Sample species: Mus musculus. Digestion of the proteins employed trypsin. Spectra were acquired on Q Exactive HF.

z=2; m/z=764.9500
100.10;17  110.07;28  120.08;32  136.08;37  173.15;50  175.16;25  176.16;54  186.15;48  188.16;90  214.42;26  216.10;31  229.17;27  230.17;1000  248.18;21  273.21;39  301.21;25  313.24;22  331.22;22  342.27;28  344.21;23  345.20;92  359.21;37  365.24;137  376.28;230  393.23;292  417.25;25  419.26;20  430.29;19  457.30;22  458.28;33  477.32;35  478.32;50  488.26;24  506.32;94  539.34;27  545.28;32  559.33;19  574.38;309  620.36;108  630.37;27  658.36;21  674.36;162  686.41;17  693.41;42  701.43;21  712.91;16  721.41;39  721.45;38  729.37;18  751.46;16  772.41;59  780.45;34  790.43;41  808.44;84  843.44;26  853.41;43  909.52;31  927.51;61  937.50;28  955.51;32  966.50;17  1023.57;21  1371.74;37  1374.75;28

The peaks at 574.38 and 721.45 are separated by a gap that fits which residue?
The interval measures 147.07 and matches phenylalanine (F), residue mass 147.07.

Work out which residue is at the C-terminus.
Lysine, symbol K.

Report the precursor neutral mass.
Computed: 1527.885 Da. Method: (m/z − 1.00728) × 2.

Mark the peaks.
376.28: y1 | 477.32: y2 | 574.38: y3 | 721.45: y4 | 909.52: y6 | 1023.57: y7 | 393.23: b1 | 506.32: b2 | 620.36: b3 | 721.41: b4 | 808.44: b5 | 955.51: b6 | 790.43: b5-H2O | 937.50: b6-H2O | 365.24: a1 | 478.32: a2 | 693.41: a4 | 780.45: a5 | 927.51: a6 | 120.08: immonium F | 136.08: immonium Y | 230.17: intact tag

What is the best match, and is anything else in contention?
(tmt)-YINTSFPTK(tmt)
Match probability: 0.90

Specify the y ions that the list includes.
y1, y2, y3, y4, y6 and y7.

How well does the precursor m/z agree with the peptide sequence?
The computed m/z is 764.9424; the error is therefore +9.9 ppm.

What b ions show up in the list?
b1, b2, b3, b4, b5 and b6.

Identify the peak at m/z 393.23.
What appears at m/z 393.23 is b1, namely the first residue (Y), charge 1+.